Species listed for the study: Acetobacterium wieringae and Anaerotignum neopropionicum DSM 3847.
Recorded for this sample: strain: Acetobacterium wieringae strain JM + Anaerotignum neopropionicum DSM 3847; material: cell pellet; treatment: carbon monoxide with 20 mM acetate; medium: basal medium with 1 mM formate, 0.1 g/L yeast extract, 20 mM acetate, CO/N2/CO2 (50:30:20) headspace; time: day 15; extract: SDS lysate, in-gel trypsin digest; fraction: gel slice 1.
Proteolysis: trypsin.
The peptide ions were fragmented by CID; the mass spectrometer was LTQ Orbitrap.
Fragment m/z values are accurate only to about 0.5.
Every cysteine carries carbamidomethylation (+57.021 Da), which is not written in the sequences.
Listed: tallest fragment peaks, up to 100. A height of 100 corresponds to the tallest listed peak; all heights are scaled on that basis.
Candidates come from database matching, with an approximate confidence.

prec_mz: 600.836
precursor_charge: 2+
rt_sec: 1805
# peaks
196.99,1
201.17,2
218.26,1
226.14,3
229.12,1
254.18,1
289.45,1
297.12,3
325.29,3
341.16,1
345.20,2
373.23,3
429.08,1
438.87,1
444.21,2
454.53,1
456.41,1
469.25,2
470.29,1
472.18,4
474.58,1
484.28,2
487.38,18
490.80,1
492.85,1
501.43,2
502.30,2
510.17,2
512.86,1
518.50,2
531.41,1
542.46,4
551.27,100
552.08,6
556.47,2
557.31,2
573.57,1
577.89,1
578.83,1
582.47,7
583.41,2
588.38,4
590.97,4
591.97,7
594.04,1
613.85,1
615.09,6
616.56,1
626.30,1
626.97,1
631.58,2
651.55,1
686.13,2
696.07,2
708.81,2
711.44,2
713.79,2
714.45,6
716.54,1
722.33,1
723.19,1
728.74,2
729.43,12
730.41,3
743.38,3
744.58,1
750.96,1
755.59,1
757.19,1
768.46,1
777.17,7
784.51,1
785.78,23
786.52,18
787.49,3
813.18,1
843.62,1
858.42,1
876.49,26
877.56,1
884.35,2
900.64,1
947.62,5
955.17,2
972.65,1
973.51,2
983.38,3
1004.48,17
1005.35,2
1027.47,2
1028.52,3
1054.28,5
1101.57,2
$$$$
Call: VPGAFEIPTAAK
Est. probability: 99%
Next best: nothing close
PTMs: none | Calculated mass: 1199.6550 Da | Explained intensity: 58% | Backbone bonds with an ion: 7 of 11 | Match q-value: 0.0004 | Order not fixed by the main ion series: E6-I7, P8-A10, A11-K12
Assignments:
mz,ion
487.38,y5
729.43,y7
876.49,y8
947.62,y9
1004.48,y10
1101.57,y11
551.27,y11(2+)
325.29,b4
472.18,b5
714.45,b7
983.38,b10
201.17,y2-NH3
373.23,y4-NH3
469.25,y5-H2O
582.47,y6-H2O
226.14,a3
297.12,a4
444.21,a5
591.97,p-H2O(2+)
730.41,y7 13C
877.56,y8 13C
1005.35,y10 13C